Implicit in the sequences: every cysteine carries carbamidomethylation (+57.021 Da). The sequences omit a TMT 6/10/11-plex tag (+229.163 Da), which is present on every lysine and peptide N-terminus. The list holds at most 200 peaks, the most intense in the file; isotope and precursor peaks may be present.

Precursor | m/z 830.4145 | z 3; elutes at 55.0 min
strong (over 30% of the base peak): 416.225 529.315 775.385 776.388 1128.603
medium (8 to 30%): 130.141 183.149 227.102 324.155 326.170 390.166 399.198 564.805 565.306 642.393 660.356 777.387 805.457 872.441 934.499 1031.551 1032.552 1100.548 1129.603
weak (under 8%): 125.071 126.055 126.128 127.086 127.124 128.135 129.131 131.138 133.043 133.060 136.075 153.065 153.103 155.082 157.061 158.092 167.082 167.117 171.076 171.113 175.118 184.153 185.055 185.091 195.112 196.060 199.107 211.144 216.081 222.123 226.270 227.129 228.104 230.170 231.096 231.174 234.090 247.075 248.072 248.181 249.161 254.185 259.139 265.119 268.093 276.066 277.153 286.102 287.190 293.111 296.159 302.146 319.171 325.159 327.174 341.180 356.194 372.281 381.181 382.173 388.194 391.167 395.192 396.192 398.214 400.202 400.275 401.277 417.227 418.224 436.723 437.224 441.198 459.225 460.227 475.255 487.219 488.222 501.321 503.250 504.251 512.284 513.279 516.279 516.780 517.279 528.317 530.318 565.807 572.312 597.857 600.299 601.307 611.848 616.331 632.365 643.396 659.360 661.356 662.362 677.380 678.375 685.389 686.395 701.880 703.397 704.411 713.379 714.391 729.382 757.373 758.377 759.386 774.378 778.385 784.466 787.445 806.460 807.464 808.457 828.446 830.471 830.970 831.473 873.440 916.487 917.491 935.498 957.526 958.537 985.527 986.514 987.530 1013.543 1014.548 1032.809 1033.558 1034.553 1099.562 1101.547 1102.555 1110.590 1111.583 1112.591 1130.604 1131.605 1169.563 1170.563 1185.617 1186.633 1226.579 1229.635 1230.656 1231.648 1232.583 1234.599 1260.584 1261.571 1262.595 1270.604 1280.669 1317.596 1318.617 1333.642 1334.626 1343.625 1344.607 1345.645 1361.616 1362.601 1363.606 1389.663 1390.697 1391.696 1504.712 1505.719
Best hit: GLEMDPIDCTPPEYILPGSR
Chance of being right: 99%
Theoretical neutral mass: 2488.2181 Da; Error: +1.4 ppm; Explained intensity: 84%; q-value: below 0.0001; Organism: Homo sapiens; Neutral mass: 2488.222 Da; Stretches of unproven order: G18-S19
Fragment ions: b_5 = 775.385, y_10 = 1128.603, b_3 = 529.315, b_5 13C = 776.388, y_4 = 416.225, y_9 = 1031.551, y_10 13C = 1129.603, y_10++ = 564.805, y_7 = 805.457, DPI internal = 326.170, b_8 = 1100.548, y_9 13C = 1032.552, b_4 = 660.356, PI-CO internal = 183.149, PE internal = 227.102, y_4-NH3 = 399.198, y_6 = 642.393, y_8 = 934.499, y_10++ 13C = 565.306, PEY internal = 390.166, b_5 13C2 = 777.387, tag reporter = 130.141, PPE internal = 324.155, b_6 = 872.441, tag reporter = 127.124, y_4 13C = 417.227, b_3 13C = 530.318, tag reporter = 129.131, PPEY internal = 487.219, y_7 13C = 806.460, tag reporter = 128.135, tag reporter = 126.128, b_2 = 400.275, b_7 = 985.527, tag reporter = 131.138, y_10 13C2 = 1130.604, y_1 = 175.118, whole tag = 230.170, b_5-H2O = 757.373, PPEYI internal = 600.299, b_8 13C = 1101.547, y_9++ = 516.279, y_8 13C = 935.498, imm. C(cam) = 133.043, TP internal = 199.107, PI internal = 211.144, b_4 13C = 661.356, a_7 = 957.526, PP internal = 195.112, y_9 13C2 = 1033.558, a_2 = 372.281, b_9 = 1260.584, y_9++ 13C = 516.780, y_6 13C = 643.396, PEYI internal = 503.250, b_1 = 287.190, y_10++ 13C2 = 565.807, b_6 13C = 873.440, MD internal = 247.075, DPI internal 13C = 327.174, a_3 = 501.321, y_13 = 1504.712, TPP internal = 296.159, b_5-H2O 13C = 758.377, b_10 = 1361.616, y_10-NH3 = 1111.583, a_4 = 632.365, a_9 = 1232.583, y_11 = 1229.635, b_8 13C2 = 1102.555, y_13 13C = 1505.719, PPEYI internal 13C = 601.307, y_5-NH3 = 512.284, PEY internal 13C = 391.167, EY internal = 293.111, PPEY internal 13C = 488.222, y_4-NH3 13C = 400.202, y_12 = 1389.663, y_7 13C2 = 807.464, y_10-H2O = 1110.590, TP-CO internal = 171.113, y_3 = 319.171, PG internal = 155.082, a_7 13C = 958.537, DC internal = 276.066, y_10 13C3 = 1131.605, y_10-NH3 13C = 1112.591, y_9++ 13C2 = 517.279, b_10-H2O = 1343.625, y_1-NH3 = 158.092, y_8-H2O = 916.487, b_2 13C = 401.277, b_5-H2O 13C2 = 759.386, y_9-H2O = 1013.543, y_9-H2O 13C = 1014.548, b_4 13C2 = 662.362, y_8-H2O 13C = 917.491, PI-CO internal 13C = 184.153, YI-CO internal = 249.161, PEYI internal 13C = 504.251, imm. Y = 136.075, DPID internal = 441.198, PPE internal 13C = 325.159, y_9 13C3 = 1034.553, DC-CO internal = 248.072, YI internal = 277.153, PE internal 13C = 228.104, b_5 13C3 = 778.385, y_3-NH3 = 302.146, whole tag 13C = 231.174, y_7-H2O = 787.445, EY-CO internal = 265.119, PEYIL internal = 616.331, y_4-H2O = 398.214, PP-CO internal = 167.117, PG-CO internal = 127.086

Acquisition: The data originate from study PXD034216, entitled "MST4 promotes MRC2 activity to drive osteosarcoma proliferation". The biological source of the sample is Homo sapiens. Experimental condition: strain: SaOS-2; material: osteosarcoma cells; tmt mix: MST4 overexpression and empty vector control, three replicates each. Proteins were proteolysed with trypsin. Note that the data were acquired on Orbitrap Fusion with HCD fragmentation.